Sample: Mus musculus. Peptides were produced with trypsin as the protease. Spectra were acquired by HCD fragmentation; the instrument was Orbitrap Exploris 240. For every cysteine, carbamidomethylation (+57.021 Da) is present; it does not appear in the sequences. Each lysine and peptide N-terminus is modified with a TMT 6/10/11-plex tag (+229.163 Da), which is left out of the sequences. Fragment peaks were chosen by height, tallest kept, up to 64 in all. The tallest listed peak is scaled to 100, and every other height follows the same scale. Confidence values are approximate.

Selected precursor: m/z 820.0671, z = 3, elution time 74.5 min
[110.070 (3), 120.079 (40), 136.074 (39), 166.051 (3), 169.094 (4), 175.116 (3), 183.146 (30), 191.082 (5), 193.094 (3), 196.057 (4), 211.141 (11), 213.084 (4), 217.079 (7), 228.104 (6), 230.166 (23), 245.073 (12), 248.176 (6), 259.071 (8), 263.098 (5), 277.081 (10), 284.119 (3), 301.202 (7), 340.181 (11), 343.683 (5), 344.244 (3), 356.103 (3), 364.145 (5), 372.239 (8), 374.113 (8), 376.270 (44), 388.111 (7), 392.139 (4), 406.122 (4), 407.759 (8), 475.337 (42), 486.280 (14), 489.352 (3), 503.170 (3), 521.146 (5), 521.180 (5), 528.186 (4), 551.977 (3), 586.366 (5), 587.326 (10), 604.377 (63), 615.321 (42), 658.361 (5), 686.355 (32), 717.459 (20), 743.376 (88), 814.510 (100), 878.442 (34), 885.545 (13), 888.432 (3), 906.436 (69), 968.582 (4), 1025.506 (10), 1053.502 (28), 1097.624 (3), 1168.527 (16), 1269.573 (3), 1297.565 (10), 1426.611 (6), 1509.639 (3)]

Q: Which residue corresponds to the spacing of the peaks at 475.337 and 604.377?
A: Observed 129.040, residue mass 129.043, matched to glutamate (E).

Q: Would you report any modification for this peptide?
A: Yes. On the peptide: deamidation on N9 and oxidation on M12.

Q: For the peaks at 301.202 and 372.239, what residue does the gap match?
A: The peaks are 71.037 apart, matching alanine (A) with residue mass 71.037.

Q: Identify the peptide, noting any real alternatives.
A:
* AANEAGYFN[+0.9840]EEM[+15.9949]APIEVK [near certain]

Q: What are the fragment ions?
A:
mz,ion
376.27,y1
475.34,y2
604.38,y3
717.46,y4
814.51,y5
407.76,y5(2+)
885.55,y6
301.20,b1
372.24,b2
486.28,b3
615.32,b4
686.36,b5
743.38,b6
906.44,b7
1053.50,b8
1168.53,b9
1297.57,b10
1426.61,b11
586.37,y3-18
968.58,y7-64
1097.62,y8-64
888.43,b7-18
1509.64,b12-64
344.24,a2
587.33,a4
658.36,a5
878.44,a7
1025.51,a8
1269.57,a10
169.09,internal AP
183.15,internal PI-28
211.14,internal PI
217.08,internal N[+0.9840]E-28
245.07,internal N[+0.9840]E
259.07,internal EM[+15.9949]-18
263.10,internal FN[+0.9840]
277.08,internal EM[+15.9949]
340.18,internal PIE
356.10,internal N[+0.9840]EE-18
374.11,internal N[+0.9840]EE
388.11,internal EEM[+15.9949]-18
392.14,internal FN[+0.9840]E
406.12,internal EEM[+15.9949]
521.15,internal N[+0.9840]EEM[+15.9949]
521.18,internal FN[+0.9840]EE
120.08,immonium F
136.07,immonium Y
230.17,tag ion

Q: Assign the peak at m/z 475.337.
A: Identity of m/z 475.337: y2 - the last 2 residues (VK), charge 1+.

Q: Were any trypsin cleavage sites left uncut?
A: The peptide contains none.

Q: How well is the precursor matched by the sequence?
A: Using the theoretical m/z of 820.0786, one obtains an error of -14.0 ppm.

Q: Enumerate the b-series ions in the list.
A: b1, b2, b3, b4, b5, b6, b7, b8, b9, b10 and b11.